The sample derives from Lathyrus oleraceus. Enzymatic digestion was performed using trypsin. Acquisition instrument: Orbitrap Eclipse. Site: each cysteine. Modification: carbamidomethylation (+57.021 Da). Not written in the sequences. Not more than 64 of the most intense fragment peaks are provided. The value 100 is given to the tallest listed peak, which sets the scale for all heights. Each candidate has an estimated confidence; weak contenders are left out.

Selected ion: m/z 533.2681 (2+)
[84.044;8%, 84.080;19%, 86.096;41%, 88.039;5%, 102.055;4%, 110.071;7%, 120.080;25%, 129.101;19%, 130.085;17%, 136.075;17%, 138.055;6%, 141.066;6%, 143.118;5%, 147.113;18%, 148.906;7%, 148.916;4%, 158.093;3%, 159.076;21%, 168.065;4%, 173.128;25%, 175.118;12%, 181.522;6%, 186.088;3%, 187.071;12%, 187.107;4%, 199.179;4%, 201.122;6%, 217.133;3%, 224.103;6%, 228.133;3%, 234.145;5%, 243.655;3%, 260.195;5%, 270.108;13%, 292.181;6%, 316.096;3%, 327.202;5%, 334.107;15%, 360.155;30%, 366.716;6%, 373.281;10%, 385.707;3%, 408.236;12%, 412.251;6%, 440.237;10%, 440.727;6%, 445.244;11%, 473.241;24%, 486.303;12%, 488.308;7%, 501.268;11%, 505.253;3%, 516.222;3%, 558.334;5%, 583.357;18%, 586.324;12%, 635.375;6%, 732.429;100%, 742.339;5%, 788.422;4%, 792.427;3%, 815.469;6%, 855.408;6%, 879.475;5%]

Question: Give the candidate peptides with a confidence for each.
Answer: DAM[+15.9949]PFDLLK
ID confidence: 99%

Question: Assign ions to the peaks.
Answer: 84.08: immonium K-NH3; 86.10: immonium L/I; 88.04: a1; 120.08: immonium F; 129.10: y1-H2O; 130.09: y1-NH3; 147.11: y1; 159.08: a2; 187.07: b2; 260.20: y2; 270.11: b3-CH4SO; 316.10: b3-H2O; 334.11: b3; 360.16: int(PFD); 366.72: y6^2+; 373.28: y3; 408.24: y7-CH4SO^2+; 440.24: y7^2+; 473.24: int(PFDL); 488.31: y4; 501.27: precursor-CH4SO^2+; 586.32: int(PFDLL); 635.38: y5; 732.43: y6; 742.34: b7-CH4SO; 815.47: y7-CH4SO

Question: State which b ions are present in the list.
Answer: b2 and b3.

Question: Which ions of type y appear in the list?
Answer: y1, y2, y3, y4, y5, y6 and y7.